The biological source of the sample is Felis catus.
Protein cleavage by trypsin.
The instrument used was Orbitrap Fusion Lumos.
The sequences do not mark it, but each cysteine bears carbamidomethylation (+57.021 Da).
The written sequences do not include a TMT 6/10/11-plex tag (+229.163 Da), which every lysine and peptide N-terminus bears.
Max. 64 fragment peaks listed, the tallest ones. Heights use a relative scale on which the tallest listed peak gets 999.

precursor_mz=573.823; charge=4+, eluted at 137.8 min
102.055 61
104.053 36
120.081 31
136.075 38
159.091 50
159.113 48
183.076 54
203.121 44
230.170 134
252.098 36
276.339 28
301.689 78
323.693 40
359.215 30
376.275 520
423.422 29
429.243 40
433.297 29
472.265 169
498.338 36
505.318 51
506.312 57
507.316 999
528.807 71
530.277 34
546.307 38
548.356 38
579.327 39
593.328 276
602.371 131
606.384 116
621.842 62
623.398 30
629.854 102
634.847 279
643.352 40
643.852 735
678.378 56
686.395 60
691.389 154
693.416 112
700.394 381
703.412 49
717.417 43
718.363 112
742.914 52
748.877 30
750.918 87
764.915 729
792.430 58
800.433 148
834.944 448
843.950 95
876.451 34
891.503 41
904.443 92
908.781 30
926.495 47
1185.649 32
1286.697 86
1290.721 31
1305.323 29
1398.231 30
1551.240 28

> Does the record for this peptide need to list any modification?
The answer is no.

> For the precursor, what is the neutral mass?
The expression (m/z − 1.00728) × 4 evaluates to 2291.263 Da.

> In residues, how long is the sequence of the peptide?
It has 16 residues.

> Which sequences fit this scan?
TIRPMDIETIEASVMK [near certain, 99%]

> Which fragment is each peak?
507.32: y2, 643.85: b9^2, 764.92: b11^2, 376.28: y1, 834.94: b13-18^2, 700.39: b10^2, 634.85: b9-18^2, 593.33: b8^2, 472.27: b6^2, 691.39: b10-18^2, 800.43: b12^2, 230.17: intact tag, 606.38: y3, 693.42: y4, 843.95: b13^2, 1286.70: b9, 528.81: b7^2, 102.06: Imm-E, 926.50: b6-17, 104.05: Imm-M, 1185.65: b8

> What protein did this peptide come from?
Pyruvate dehydrogenase E1 component subunit beta (PDHB, A0ABI7YSZ8), residues 270 to 285.

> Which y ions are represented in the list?
y1, y2, y3 and y4.

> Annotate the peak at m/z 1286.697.
Peak m/z 1286.697 -> b9: the first 9 residues (TIRPMDIET), charge 1+.

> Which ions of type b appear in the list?
b6, b7, b8, b9, b10, b11, b12 and b13.